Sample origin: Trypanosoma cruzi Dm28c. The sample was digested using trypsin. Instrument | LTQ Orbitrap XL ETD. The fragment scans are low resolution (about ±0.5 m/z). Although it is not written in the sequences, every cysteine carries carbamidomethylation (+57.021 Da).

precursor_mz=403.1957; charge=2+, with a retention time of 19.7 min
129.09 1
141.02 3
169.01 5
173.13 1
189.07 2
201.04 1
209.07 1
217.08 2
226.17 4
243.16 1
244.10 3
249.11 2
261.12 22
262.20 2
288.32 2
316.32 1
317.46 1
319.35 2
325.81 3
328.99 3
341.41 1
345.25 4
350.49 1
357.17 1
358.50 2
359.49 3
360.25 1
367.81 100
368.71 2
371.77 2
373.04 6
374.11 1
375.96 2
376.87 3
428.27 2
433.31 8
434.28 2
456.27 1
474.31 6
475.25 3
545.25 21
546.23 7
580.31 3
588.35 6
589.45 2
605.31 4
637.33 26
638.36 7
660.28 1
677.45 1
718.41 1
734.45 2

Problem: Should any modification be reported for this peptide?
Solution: No reportable modification.

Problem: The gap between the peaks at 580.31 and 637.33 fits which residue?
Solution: Here the gap is 57.02, a match for glycine (G) with its residue mass of 57.02.

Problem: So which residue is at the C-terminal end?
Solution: It is lysine (K).

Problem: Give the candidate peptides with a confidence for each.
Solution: APGFGDNK
P(correct): 0.99

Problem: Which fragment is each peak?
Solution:
| m/z | ion |
|---|---|
| 261.12 | y(2) |
| 433.31 | y(4) |
| 580.31 | y(5) |
| 637.33 | y(6) |
| 367.81 | y(7)^2 |
| 169.01 | b(2) |
| 226.17 | b(3) |
| 373.04 | b(4) |
| 545.25 | b(6) |
| 244.10 | y(2)-NH3 |
| 141.02 | a(2) |
| 345.25 | a(4) |
| 374.11 | b(4) M+1 |
| 434.28 | y(4) M+1 |
| 546.23 | b(6) M+1 |
| 638.36 | y(6) M+1 |

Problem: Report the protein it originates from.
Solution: Chaperonin HSP60, mitochondrial (HSP60, Q95046), residues 285 to 292 (shared; other genes: 16).

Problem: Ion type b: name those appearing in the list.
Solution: b2, b3, b4 and b6.